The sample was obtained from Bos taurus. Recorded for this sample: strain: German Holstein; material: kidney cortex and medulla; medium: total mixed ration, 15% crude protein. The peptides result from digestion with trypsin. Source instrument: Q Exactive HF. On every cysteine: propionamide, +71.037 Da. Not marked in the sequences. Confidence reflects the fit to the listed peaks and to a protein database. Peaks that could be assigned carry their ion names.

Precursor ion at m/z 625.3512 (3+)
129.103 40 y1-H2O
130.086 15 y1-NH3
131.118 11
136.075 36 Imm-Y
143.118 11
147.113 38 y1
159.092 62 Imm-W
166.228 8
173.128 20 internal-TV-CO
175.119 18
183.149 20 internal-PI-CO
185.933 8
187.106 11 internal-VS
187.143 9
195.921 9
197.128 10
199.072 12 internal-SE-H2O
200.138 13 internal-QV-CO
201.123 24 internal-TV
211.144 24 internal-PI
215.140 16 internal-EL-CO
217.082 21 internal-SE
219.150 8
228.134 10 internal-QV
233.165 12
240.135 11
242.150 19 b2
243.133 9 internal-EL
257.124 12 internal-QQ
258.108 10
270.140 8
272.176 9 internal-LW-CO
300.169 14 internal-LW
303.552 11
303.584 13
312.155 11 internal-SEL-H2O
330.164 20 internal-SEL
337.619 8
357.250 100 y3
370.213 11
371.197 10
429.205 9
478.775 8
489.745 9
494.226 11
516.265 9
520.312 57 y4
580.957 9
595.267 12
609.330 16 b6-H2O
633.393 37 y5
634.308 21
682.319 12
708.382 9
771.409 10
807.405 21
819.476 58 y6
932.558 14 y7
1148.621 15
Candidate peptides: {"LQQVGTVSELWIYPIK": "confident, 99%"}
Precursor mass error: -1.7 ppm; Intensity explained: 68%; Bond coverage: 7 of 15; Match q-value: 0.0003; Residues the ladder does not order: L1-Q2, Q3-E9, P14-I15